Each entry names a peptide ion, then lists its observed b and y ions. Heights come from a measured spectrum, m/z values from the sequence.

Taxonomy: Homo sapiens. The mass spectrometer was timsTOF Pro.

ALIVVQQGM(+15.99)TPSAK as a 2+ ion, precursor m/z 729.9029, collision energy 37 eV
298.213 | 1.00 b_3
397.281 | 0.85 b_4
1062.525 | 0.41 y_10
963.456 | 0.37 y_9
496.349 | 0.32 b_5
707.339 | 0.27 y_7
402.235 | 0.25 y_4
305.182 | 0.23 y_3
1161.593 | 0.21 y_11
835.398 | 0.16 y_8
1274.677 | 0.15 y_12
503.282 | 0.11 y_5
624.408 | 0.09 b_6
650.318 | 0.09 y_6
752.466 | 0.09 b_7
956.523 | 0.08 b_9
809.488 | 0.07 b_8
1057.571 | 0.07 b_10

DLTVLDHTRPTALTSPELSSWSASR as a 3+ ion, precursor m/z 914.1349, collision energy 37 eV
560.275 | 1.00 y_10++
229.118 | 0.75 b_2
1156.585 | 0.72 y_21++
429.234 | 0.65 b_4
1119.543 | 0.62 y_10
924.479 | 0.58 b_17++
767.915 | 0.58 b_14++
603.791 | 0.57 y_11++
1206.119 | 0.56 y_22++
654.315 | 0.55 y_12++
526.280 | 0.51 b_9++
1051.553 | 0.51 b_9
625.330 | 0.48 b_11++
1042.530 | 0.48 y_19++
794.404 | 0.47 b_7
1100.043 | 0.44 y_20++
330.166 | 0.42 b_3
845.426 | 0.40 y_16++
981.021 | 0.40 b_18++
1068.053 | 0.34 b_20++
420.220 | 0.33 y_4
717.391 | 0.33 b_13++
811.431 | 0.33 b_15++
893.448 | 0.33 y_8
657.345 | 0.30 b_6
1206.575 | 0.29 y_11
693.331 | 0.26 y_6
1024.537 | 0.25 b_19++
710.857 | 0.24 y_13++
974.000 | 0.24 y_18++
542.318 | 0.24 b_5
1256.643 | 0.24 y_23++
1307.623 | 0.23 y_12
1534.822 | 0.21 b_14
1621.854 | 0.18 b_15
606.299 | 0.17 y_5
660.849 | 0.16 b_12++
780.363 | 0.08 y_7
895.452 | 0.08 b_8
923.476 | 0.08 y_17++
1161.092 | 0.08 b_21++
1022.490 | 0.07 y_9

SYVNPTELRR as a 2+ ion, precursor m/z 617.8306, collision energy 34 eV
251.103 | 1.00 b_2
1060.542 | 0.80 b_9
464.214 | 0.70 b_4
674.394 | 0.64 y_5
771.447 | 0.58 y_6
350.171 | 0.52 b_3
444.304 | 0.46 y_3
791.357 | 0.45 b_7
984.559 | 0.40 y_8
904.441 | 0.28 b_8
331.220 | 0.24 y_2
885.490 | 0.16 y_7
573.347 | 0.06 y_4

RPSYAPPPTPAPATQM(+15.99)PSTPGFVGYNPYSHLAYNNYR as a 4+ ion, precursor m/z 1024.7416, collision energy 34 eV
840.414 | 1.00 b_16++
254.161 | 0.83 b_2
568.298 | 0.76 b_11++
484.253 | 0.73 b_9++
1017.977 | 0.72 y_17++
982.980 | 0.70 b_19++
336.677 | 0.64 b_6++
1135.589 | 0.53 b_11
1211.597 | 0.52 b_24++
1303.679 | 0.50 b_13
888.941 | 0.47 b_17++
1066.503 | 0.47 y_18++
1160.543 | 0.47 y_20++
769.399 | 0.46 b_7
1432.658 | 0.45 y_25++
575.294 | 0.44 b_5
1209.069 | 0.44 y_21++
652.343 | 0.39 b_13++
766.896 | 0.39 b_15++
1346.616 | 0.39 y_23++
729.331 | 0.38 y_5
616.825 | 0.37 b_12++
672.346 | 0.35 b_6
1117.027 | 0.35 y_19++
702.867 | 0.34 b_14++
1397.660 | 0.34 y_11
1282.587 | 0.33 y_22++
385.203 | 0.30 b_7++
989.466 | 0.30 y_16++
1050.512 | 0.30 y_8
1481.185 | 0.24 y_26++
967.500 | 0.20 b_9
1679.821 | 0.19 b_16
800.369 | 0.17 y_6
1532.786 | 0.10 b_15
866.397 | 0.08 y_14++
1397.140 | 0.08 y_24++

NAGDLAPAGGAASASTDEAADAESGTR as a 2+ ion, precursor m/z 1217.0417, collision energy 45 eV
471.220 | 1.00 b_5
966.464 | 0.83 b_12
542.257 | 0.77 b_6
1006.444 | 0.76 y_10
877.401 | 0.66 y_9
1053.496 | 0.66 b_13
1121.471 | 0.66 y_11
735.327 | 0.60 y_7
549.263 | 0.53 y_5
1309.550 | 0.49 y_13
620.300 | 0.47 y_6
333.188 | 0.46 y_3
767.368 | 0.36 b_9
824.390 | 0.30 b_10
710.347 | 0.17 b_8
1124.533 | 0.17 b_14

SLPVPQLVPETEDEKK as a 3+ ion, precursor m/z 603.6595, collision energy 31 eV
706.867 | 1.00 y_12++
975.463 | 0.93 y_8
878.410 | 0.84 y_7
658.341 | 0.68 y_11++
804.928 | 0.67 y_14++
397.245 | 0.61 b_4
537.769 | 0.60 y_9++
488.235 | 0.58 y_8++
749.368 | 0.51 y_6
375.187 | 0.48 y_6++
404.250 | 0.43 y_3
735.440 | 0.41 b_7
275.208 | 0.39 y_2
648.320 | 0.33 y_5
1074.531 | 0.33 y_9
519.277 | 0.23 y_4
1187.615 | 0.20 y_10
1315.674 | 0.20 y_11

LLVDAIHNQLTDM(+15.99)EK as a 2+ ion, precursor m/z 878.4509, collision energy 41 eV
1117.636 | 1.00 b_10
1131.510 | 0.67 y_9
512.308 | 0.61 b_5
880.408 | 0.54 y_7
625.392 | 0.46 b_6
326.244 | 0.46 b_3
423.191 | 0.40 y_3
762.451 | 0.36 b_7
227.175 | 0.33 b_2
876.494 | 0.31 b_8
441.271 | 0.28 b_4
538.218 | 0.27 y_4
994.451 | 0.25 y_8
1004.552 | 0.21 b_9
1333.711 | 0.19 b_12
1430.658 | 0.15 y_12
639.265 | 0.14 y_5
752.349 | 0.14 y_6

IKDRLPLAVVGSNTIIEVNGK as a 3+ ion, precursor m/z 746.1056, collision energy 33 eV
503.824 | 1.00 b_9++
1006.641 | 0.63 b_9
659.372 | 0.51 y_6
772.456 | 0.48 y_7
204.134 | 0.46 y_2
553.358 | 0.44 b_10++
732.930 | 0.44 b_14++
454.290 | 0.44 b_8++
615.838 | 0.43 y_12++
625.385 | 0.43 b_12++
546.288 | 0.39 y_5
1017.091 | 0.35 b_19++
386.732 | 0.35 y_7++
362.229 | 0.32 b_6++
318.177 | 0.32 y_3
665.372 | 0.30 y_13++
1045.602 | 0.30 b_20++
1230.669 | 0.30 y_12
1131.600 | 0.28 y_11
566.304 | 0.27 y_11++
789.472 | 0.27 b_15++
846.014 | 0.26 b_16++
907.572 | 0.26 b_8
910.536 | 0.25 b_17++
682.406 | 0.25 b_13++
723.451 | 0.22 b_6
1074.579 | 0.22 y_10
626.398 | 0.21 b_5
513.314 | 0.20 b_4
581.869 | 0.20 b_11++
836.535 | 0.17 b_7
1363.806 | 0.17 b_13
960.070 | 0.12 b_18++
998.065 | 0.12 y_19++
1162.731 | 0.12 b_11
987.547 | 0.11 y_9
1105.709 | 0.11 b_10
1062.113 | 0.10 y_20++
417.246 | 0.10 y_4
873.504 | 0.09 y_8
418.771 | 0.04 b_7++

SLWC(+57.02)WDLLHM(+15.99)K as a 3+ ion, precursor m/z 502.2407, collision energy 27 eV
431.207 | 1.00 y_3
201.123 | 0.92 b_2
547.233 | 0.92 b_4
559.760 | 0.92 y_8++
958.482 | 0.80 y_7
387.203 | 0.69 b_3
294.148 | 0.68 y_2
1118.512 | 0.68 y_8
733.313 | 0.67 b_5
772.402 | 0.67 y_6
544.291 | 0.63 y_4
709.341 | 0.59 y_10++
657.375 | 0.40 y_5
652.799 | 0.24 y_9++

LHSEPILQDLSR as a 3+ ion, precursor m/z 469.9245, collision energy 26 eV
375.235 | 1.00 y_3
467.225 | 0.96 b_4
618.321 | 0.89 y_5
844.489 | 0.87 y_7
490.262 | 0.81 y_4
677.362 | 0.80 b_6
366.206 | 0.73 y_6++
564.278 | 0.58 b_5
251.150 | 0.55 b_2
338.182 | 0.52 b_3
731.405 | 0.52 y_6
790.446 | 0.44 b_7
647.841 | 0.42 y_11++
339.184 | 0.24 b_6++

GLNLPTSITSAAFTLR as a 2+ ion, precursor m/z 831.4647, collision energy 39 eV
866.473 | 1.00 y_8
285.156 | 0.90 b_3
765.425 | 0.62 y_7
398.240 | 0.53 b_4
607.356 | 0.30 y_5
536.319 | 0.26 y_4
389.251 | 0.22 y_3
1126.610 | 0.21 b_12
1167.637 | 0.20 y_11
979.557 | 0.19 y_9
678.393 | 0.13 y_6
495.293 | 0.13 b_5
683.372 | 0.11 b_7
1066.589 | 0.11 y_10
1264.690 | 0.11 y_12
288.203 | 0.10 y_2
897.504 | 0.09 b_9
796.456 | 0.04 b_8

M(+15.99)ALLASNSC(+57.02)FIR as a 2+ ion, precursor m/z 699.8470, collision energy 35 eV
332.164 | 1.00 b_3
954.446 | 0.94 y_8
883.409 | 0.93 y_7
219.080 | 0.37 b_2
445.248 | 0.30 b_4
435.271 | 0.26 y_3
595.302 | 0.26 y_4
516.285 | 0.21 b_5
603.317 | 0.20 b_6
682.334 | 0.16 y_5
1067.530 | 0.14 y_9
1180.614 | 0.06 y_10
796.377 | 0.05 y_6
1251.651 | 0.05 y_11